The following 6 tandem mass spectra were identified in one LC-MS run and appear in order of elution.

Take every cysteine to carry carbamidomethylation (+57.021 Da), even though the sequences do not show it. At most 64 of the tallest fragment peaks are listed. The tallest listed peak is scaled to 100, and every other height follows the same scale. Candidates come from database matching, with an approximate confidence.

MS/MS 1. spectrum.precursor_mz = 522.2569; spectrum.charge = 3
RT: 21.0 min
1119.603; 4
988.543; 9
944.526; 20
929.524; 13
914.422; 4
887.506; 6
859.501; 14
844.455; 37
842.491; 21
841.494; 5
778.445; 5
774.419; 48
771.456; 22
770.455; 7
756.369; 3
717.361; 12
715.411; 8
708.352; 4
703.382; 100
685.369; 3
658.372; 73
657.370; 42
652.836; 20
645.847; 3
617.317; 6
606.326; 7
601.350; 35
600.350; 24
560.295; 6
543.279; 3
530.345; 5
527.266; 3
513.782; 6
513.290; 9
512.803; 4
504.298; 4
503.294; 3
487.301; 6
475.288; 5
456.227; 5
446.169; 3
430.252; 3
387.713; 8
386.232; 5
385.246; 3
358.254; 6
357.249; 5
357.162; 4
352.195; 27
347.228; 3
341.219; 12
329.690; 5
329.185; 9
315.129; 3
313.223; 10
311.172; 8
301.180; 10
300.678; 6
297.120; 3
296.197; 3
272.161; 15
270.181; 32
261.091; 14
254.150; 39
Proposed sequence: CWVVFTDGGPLASR
Chance of being right: 90%
Close rivals: nothing close
Labelled peaks: 300.678 = y6 2+, 329.185 = y7 2+, 560.295 = y11 2+, 600.350 = y6, 657.370 = y7
Probably co-isolated: LSALGPGGLTR/2 at m/z 521.31, with 272.161 = b3, 385.246 = b4, 503.294 = y5, 770.455 = y8, 841.494 = y9

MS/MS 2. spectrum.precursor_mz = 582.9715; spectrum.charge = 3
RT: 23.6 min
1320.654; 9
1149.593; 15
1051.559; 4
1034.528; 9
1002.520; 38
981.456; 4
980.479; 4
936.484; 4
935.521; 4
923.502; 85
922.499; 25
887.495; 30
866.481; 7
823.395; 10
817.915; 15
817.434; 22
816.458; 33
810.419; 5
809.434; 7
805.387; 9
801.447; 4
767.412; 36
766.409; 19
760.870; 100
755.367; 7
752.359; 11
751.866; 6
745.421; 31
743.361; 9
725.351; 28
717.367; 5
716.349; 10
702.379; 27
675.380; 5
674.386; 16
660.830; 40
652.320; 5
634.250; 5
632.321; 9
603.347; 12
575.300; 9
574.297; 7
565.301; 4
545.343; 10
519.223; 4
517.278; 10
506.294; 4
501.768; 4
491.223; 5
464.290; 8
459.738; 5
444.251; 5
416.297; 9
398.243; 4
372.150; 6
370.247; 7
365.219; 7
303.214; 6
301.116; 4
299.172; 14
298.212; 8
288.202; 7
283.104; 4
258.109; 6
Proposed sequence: LLAEGNFDAAAEEIRK
Chance of being right: 99%
Close rivals: nothing close
Labelled peaks: 258.109 = internal AEG, 283.104 = internal EGN-H2O, 298.212 = b3, 301.116 = internal EGN, 303.214 = y2, 372.150 = internal AEGN, 416.297 = y3, 444.251 = y8 2+, 501.768 = y9 2+, 545.343 = y4, 575.300 = y10 2+, 632.321 = y11 2+, 652.320 = y12-NH3 2+, 660.830 = y12 2+, 674.386 = y5, 716.349 = y13-H2O 2+, 725.351 = y13 2+, 745.421 = y6, 751.866 = y14-H2O 2+, 752.359 = y14-NH3 2+, 760.870 = y14 2+, 816.458 = y7, 887.495 = y8, 1002.520 = y9, 1149.593 = y10, 1320.654 = y12
Probably co-isolated: LQGVYSVERI/2 at m/z 582.32, with 288.202 = y2, 299.172 = b3, 398.243 = b4, 603.347 = y5, 766.409 = y6, 922.499 = y8

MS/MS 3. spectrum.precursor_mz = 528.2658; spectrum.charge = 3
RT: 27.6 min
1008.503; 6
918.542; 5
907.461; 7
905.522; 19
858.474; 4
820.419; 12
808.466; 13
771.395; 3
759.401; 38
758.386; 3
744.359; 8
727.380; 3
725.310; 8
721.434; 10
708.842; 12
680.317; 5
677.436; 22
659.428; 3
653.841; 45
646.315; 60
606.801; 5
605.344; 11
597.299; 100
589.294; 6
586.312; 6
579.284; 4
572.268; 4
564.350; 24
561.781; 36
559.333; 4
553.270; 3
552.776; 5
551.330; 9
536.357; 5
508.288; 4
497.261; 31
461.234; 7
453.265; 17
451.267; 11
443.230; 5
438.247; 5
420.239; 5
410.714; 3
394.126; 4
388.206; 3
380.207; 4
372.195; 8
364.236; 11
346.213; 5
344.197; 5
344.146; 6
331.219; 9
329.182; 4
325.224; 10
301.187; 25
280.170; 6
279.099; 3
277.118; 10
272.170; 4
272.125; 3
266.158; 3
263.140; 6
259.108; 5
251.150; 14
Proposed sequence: EFIAEAFTDVERR
Chance of being right: 99%
Close rivals: nothing close
Labelled peaks: 259.108 = b2-H2O, 272.125 = internal AEA, 277.118 = b2, 280.170 = y4 2+, 331.219 = y2, 344.146 = internal DVE, 372.195 = b3-H2O, 388.206 = y6 2+, 443.230 = b4-H2O, 461.234 = b4, 497.261 = y8 2+, 552.776 = y9-H2O 2+, 553.270 = y9-NH3 2+, 559.333 = y4, 561.781 = y9 2+, 572.268 = b5-H2O, 597.299 = y10 2+, 653.841 = y11 2+, 727.380 = y12 2+, 758.386 = y6-NH3
Probably co-isolated: TVLHLIPSGILHPGK/3 at m/z 527.99, with 301.187 = y3, 438.247 = y4, 451.267 = b4, 551.330 = y5, 564.350 = b5, 677.436 = b6, 721.434 = y7, 808.466 = y8, 905.522 = y9, 918.542 = b9

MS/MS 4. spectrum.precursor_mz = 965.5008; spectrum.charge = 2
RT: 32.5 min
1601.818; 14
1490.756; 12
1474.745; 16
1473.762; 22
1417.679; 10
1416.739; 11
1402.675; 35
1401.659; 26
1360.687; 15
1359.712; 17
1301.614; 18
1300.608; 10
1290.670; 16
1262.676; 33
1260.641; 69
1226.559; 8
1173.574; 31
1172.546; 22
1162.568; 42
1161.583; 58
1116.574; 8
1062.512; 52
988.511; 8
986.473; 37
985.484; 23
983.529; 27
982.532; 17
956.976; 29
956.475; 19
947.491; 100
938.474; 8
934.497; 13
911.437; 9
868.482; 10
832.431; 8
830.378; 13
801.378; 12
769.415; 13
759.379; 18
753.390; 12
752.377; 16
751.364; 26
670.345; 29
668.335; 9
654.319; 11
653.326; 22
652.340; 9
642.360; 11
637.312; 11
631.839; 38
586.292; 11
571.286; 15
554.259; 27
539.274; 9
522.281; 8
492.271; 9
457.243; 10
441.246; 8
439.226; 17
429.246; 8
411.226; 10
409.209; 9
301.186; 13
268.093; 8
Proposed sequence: TGGLGANVVVDPVGGDIFDK
Chance of being right: 99%
Close rivals: nothing close
Labelled peaks: 409.209 = y3, 411.226 = internal VVDP, 429.246 = a6, 439.226 = b6-H2O, 457.243 = b6, 554.259 = b7-NH3, 571.286 = b7, 637.312 = y5, 642.360 = a8, 652.340 = b8-H2O, 653.326 = b8-NH3, 670.345 = b8, 751.364 = y7, 769.415 = b9, 832.431 = y8-H2O, 868.482 = b10, 947.491 = y9, 956.475 = p-H2O 2+, 956.976 = p-NH3 2+, 983.529 = b11, 1062.512 = y10, 1161.583 = y11, 1260.641 = y12, 1359.712 = y13, 1473.762 = y14, 1601.818 = y16

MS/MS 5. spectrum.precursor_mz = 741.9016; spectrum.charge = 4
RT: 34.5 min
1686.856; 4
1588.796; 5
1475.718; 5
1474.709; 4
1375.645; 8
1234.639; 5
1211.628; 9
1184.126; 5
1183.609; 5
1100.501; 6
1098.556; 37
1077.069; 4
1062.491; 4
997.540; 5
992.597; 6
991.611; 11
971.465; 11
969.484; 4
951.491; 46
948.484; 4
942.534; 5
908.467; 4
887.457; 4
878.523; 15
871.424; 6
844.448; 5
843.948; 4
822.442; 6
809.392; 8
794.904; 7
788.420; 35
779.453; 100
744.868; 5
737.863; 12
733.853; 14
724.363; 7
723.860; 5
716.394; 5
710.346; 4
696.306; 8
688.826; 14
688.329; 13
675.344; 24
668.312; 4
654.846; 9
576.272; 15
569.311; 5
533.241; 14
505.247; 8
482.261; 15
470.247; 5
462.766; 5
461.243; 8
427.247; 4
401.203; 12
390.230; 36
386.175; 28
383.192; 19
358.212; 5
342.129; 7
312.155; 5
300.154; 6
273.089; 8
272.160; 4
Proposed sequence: ADITVVDVSGLHAGPTPEDVLVPLVHSAR
Chance of being right: 90%
Close rivals: nothing close
Labelled peaks: 272.160 = a3, 300.154 = b3, 342.129 = internal PED, 383.192 = b4-H2O, 390.230 = y7 2+, 401.203 = b4, 470.247 = y4, 482.261 = b5-H2O, 569.311 = y5, 716.394 = y13 2+, 779.453 = y7, 822.442 = y24 3+, 843.948 = y16 2+, 844.448 = y16 2+ M+1, 878.523 = y8, 991.611 = y9, 1183.609 = y23 2+

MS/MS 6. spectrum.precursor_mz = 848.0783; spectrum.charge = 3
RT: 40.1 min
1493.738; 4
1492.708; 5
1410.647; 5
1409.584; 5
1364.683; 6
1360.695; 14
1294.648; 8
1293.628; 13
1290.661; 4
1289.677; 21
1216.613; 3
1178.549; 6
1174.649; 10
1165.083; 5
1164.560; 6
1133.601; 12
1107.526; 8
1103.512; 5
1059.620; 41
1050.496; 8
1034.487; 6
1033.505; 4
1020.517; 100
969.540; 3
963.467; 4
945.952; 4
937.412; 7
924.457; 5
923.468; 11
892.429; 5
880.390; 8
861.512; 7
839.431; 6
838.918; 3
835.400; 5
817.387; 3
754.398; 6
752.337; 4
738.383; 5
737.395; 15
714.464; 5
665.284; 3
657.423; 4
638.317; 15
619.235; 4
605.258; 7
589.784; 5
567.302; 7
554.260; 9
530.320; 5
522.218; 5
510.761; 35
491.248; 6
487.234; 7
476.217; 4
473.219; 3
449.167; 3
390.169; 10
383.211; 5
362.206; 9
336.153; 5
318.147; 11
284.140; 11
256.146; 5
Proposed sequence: TNPYEFQGLGAACLPWVFESAGK
Chance of being right: 90%
Close rivals: nothing close
Labelled peaks: 256.146 = internal PW-CO, 284.140 = internal PW, 362.206 = y4, 383.211 = internal PWV, 390.169 = internal PYE, 476.217 = b4, 491.248 = y5, 510.761 = y9 2+, 567.302 = y10 2+, 605.258 = b5, 638.317 = y6, 737.395 = y7, 752.337 = b6, 880.390 = b7, 923.468 = y8, 937.412 = b8, 1020.517 = y9, 1050.496 = b9, 1107.526 = b10, 1133.601 = y10, 1178.549 = b11, 1293.628 = y11, 1364.683 = y12, 1492.708 = y14
Probably co-isolated: TSFADDPTFLELLAR/2 at m/z 848.43, with 522.218 = b5, 1059.620 = y9, 1174.649 = y10, 1289.677 = y11

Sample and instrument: Species of origin: Myxococcus xanthus DK 1622. Experimental condition: strain: DK1622 background; material: cells. Proteolysis was carried out with trypsin. Mass spectrometer Orbitrap Exploris 480, fragmentation HCD.